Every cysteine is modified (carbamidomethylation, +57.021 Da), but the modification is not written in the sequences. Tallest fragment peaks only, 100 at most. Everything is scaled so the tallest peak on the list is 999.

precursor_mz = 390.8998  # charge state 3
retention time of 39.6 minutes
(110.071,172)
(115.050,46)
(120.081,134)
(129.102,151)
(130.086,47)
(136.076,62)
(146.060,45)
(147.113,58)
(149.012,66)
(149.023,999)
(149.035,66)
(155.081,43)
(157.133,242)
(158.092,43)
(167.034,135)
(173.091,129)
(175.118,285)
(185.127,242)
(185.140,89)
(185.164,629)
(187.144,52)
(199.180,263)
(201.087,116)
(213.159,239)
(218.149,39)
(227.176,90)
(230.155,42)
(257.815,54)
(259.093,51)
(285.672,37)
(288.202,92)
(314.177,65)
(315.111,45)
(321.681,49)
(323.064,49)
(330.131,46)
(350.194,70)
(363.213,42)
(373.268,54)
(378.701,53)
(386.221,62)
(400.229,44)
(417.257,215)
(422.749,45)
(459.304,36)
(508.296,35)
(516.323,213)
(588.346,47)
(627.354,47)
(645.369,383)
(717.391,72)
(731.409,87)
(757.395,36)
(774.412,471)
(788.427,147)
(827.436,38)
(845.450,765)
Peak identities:
175.12,y1
417.26,y2
516.32,y3
645.37,y4
774.41,y5
845.45,y6
213.16,b2
158.09,y1-NH3
400.23,y2-NH3
627.35,y4-H2O
314.18,y4-H2O++
757.40,y5-NH3
378.70,y5-H2O++
827.44,y6-H2O
185.16,a2
157.13,internal IA-CO
173.09,internal AE-CO
185.13,internal IA
199.18,internal LI-CO
201.09,internal AE
227.18,internal LI
259.09,internal EE
330.13,internal AEE
Call: VLIAEEVK[GG]R (prob. 99%)
PTMs: a diglycine remnant of ubiquitin on K8 | Formula: C51H91N15O16 | Matched intensity: 59% | Source protein: Titin (Ttn, A2ASS6) | Protein positions: 34791-34799 | Precursor neutral mass: 1169.678 Da

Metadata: The sample originates from Mus musculus. Sample conditions: material: tibialis anterior muscle (pooled); extract: diGly (K-ε-GG) ubiquitin remnant peptide enrichment. The protease here was trypsin. Instrument used: Orbitrap Fusion Lumos. Fragmentation used: HCD.